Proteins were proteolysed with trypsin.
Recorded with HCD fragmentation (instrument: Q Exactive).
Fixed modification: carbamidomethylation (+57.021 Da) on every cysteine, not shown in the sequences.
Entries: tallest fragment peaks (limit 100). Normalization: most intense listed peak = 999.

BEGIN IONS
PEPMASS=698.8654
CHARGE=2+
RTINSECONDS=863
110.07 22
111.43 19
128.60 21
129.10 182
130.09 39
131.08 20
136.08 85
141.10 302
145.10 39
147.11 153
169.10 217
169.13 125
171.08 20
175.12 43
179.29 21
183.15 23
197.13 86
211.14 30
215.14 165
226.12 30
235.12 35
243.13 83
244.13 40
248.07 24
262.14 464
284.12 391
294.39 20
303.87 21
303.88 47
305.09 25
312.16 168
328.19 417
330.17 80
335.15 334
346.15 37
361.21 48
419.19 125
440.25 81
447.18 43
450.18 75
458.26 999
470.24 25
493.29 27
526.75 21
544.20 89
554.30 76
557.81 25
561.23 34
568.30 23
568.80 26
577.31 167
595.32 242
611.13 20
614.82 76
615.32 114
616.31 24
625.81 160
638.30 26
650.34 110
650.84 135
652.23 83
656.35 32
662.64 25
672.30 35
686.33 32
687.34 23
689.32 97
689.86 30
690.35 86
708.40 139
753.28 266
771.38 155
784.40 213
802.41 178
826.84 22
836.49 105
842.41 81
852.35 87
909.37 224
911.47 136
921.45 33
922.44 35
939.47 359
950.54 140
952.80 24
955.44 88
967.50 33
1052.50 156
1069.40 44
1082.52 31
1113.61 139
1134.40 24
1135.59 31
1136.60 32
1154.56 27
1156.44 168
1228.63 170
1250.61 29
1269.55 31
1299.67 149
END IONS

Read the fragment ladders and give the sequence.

Precursor record: m/z 698.8654 | charge 2+ | neutral mass 1395.716 Da.

Series: y; read from: C-terminus; start: water plus a proton (19.018):
y1 147.11: +128.09 = K
y2 262.14: +115.03 = D
y3 361.21: +99.07 = V
y4 458.26: +97.05 = P
y5 595.32: +137.06 = H
y6 708.40: +113.08 = L/I
y7 836.49: +128.09 = K
y8 950.54: +114.05 = N
y9 1113.61: +163.07 = Y
y10 1228.63: +115.02 = D
y11 1299.67: +71.04 = A
Spacing between the final y ion and MH+: 97.05 = P

From a start of one proton (1.007), the b ions read from the N-terminal end:
b2 169.10: +168.09 = a gap (could be A + P, in either order)
b3 284.12: +115.02 = D
b4 447.18: +163.06 = Y
b5 561.23: +114.05 = N
b6 689.32: +128.09 = K
b7 802.41: +113.09 = L/I
b8 939.47: +137.06 = H
b10 1135.59: +196.12 = a gap (could be P + V, in either order)
b11 1250.61: +115.02 = D
Going from the last b ion to the whole peptide (MH+ minus water): 128.10 = K

matched_peptide = PADYNKIHPVDK; calculated_mass = 1395.715 Da. Telling L from I takes more than these masses.

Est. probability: 99%
Explained peaks: 110.07 -> imm. H, 129.10 -> y(1)-H2O, 130.09 -> y(1)-NH3, 136.08 -> imm. Y, 141.10 -> a(2), 147.11 -> y(1), 169.10 -> b(2), 169.13 -> int(PV-CO), 197.13 -> int(PV), 235.12 -> int(HP), 244.13 -> y(2)-H2O, 262.14 -> y(2), 284.12 -> b(3), 312.16 -> int(PVD), 361.21 -> y(3), 419.19 -> a(4), 440.25 -> y(4)-H2O, 447.18 -> b(4), 458.26 -> y(4), 470.24 -> b(8)^2, 493.29 -> int(NKIH), 544.20 -> b(5)-NH3, 561.23 -> b(5), 568.30 -> b(10)^2, 568.80 -> b(10)^2 iso1, 577.31 -> y(5)-H2O, 595.32 -> y(5), 614.82 -> y(10)^2, 615.32 -> y(10)^2 iso1, 625.81 -> b(11)^2, 650.34 -> y(11)^2, 650.84 -> y(11)^2 iso1, 672.30 -> b(6)-NH3, 689.32 -> b(6), 689.86 -> parent-H2O^2, 690.35 -> parent-NH3^2, 708.40 -> y(6), 784.40 -> b(7)-H2O, 802.41 -> b(7), 836.49 -> y(7), 911.47 -> a(8), 921.45 -> b(8)-H2O, 922.44 -> b(8)-NH3, 939.47 -> b(8), 950.54 -> y(8), 1113.61 -> y(9), 1135.59 -> b(10), 1136.60 -> b(10) iso1, 1228.63 -> y(10), 1250.61 -> b(11), 1299.67 -> y(11)